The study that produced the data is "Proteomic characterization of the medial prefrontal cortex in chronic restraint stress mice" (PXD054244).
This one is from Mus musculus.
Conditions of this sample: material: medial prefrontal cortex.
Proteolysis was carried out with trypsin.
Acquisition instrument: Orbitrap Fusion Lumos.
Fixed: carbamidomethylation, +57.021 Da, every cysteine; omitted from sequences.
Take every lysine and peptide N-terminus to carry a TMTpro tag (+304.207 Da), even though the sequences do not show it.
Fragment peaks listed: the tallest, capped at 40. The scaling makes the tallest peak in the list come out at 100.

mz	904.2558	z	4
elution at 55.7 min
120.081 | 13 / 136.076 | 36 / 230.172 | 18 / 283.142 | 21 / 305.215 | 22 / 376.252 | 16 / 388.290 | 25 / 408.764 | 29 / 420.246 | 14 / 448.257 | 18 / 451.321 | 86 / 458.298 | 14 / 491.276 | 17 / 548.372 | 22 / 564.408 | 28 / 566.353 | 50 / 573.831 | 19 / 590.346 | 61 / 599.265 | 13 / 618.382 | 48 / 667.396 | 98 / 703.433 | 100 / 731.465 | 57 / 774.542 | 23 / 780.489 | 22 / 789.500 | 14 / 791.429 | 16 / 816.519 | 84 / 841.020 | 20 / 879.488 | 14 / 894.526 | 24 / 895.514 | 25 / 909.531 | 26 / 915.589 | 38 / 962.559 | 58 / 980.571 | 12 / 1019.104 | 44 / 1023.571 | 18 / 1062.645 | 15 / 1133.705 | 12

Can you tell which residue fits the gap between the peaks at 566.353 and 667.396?
The separation is 101.043, consistent with threonine (T) at residue mass 101.048.

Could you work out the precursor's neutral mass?
Neutral mass: 3612.994 Da; formula: (m/z − 1.00728) × 4.

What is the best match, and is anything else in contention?
DAVLLVFANKQDLPNAMNAAEITDK (confidence 90%)

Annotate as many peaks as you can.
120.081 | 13 imm F / 136.076 | 36 n/a / 230.172 | 18 n/a / 283.142 | 21 PNA internal / 305.215 | 22 tag ion / 376.252 | 16 n/a / 388.290 | 25 n/a / 408.764 | 29 n/a / 420.246 | 14 b1 / 448.257 | 18 n/a / 451.321 | 86 y1 / 458.298 | 14 n/a / 491.276 | 17 b2 / 548.372 | 22 n/a / 564.408 | 28 n/a / 566.353 | 50 y2 / 573.831 | 19 n/a / 590.346 | 61 b3 / 599.265 | 13 PNAMNA internal / 618.382 | 48 n/a / 667.396 | 98 y3 / 703.433 | 100 b4 / 731.465 | 57 n/a / 774.542 | 23 n/a / 780.489 | 22 y4 / 789.500 | 14 n/a / 791.429 | 16 n/a / 816.519 | 84 b5 / 841.020 | 20 n/a / 879.488 | 14 n/a / 894.526 | 24 n/a / 895.514 | 25 n/a / 909.531 | 26 y5 / 915.589 | 38 b6 / 962.559 | 58 y6-H2O / 980.571 | 12 y6 / 1019.104 | 44 n/a / 1023.571 | 18 n/a / 1062.645 | 15 b7 / 1133.705 | 12 b8

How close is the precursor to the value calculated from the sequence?
Compared with the calculated m/z (904.2575), the error amounts to -1.8 ppm.